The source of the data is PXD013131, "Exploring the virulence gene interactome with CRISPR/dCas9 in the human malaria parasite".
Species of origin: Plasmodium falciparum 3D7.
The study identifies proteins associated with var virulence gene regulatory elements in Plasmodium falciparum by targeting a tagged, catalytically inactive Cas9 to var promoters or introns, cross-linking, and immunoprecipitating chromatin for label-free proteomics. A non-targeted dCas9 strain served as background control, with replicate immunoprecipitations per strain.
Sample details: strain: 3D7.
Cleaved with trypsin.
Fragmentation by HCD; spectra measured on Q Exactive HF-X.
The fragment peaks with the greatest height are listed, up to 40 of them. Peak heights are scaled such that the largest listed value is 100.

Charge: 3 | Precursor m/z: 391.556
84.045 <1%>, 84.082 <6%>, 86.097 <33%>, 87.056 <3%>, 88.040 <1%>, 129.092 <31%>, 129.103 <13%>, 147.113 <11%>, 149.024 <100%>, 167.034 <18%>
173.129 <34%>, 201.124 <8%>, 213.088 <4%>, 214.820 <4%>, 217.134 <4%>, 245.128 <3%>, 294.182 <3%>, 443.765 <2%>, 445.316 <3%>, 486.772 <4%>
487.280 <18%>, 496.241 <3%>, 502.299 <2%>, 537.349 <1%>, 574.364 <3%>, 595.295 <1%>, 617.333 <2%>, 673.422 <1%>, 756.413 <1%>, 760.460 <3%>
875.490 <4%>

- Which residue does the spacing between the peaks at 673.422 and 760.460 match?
  Gap: 87.038 | Match: serine (S) | Residue mass: 87.032

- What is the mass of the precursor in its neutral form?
  Taking the proton mass 1.00728 off the m/z and then multiplying by 3 gives 1171.646 Da.

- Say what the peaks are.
  m/z 84.05: immonium E-18
m/z 84.08: immonium K-17
m/z 86.10: immonium L/I
m/z 88.04: immonium D
m/z 129.10: y1-18
m/z 147.11: y1
m/z 173.13: a2
m/z 201.12: b2
m/z 445.32: y4
m/z 486.77: y9^2
m/z 574.36: y5
m/z 673.42: y6
m/z 760.46: y7
m/z 875.49: y8

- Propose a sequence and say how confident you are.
  1. ISPDSVEGIKK, probability 99%

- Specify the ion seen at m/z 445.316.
  m/z 445.316 is y4: the last 4 residues (GIKK), charge 1+.

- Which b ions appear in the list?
  b2.

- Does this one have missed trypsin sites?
  1, C-terminal to K10.

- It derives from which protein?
  Glideosome-associated connector (PF3D7_1361800, A0A5K1K8J3), residues 787 to 797.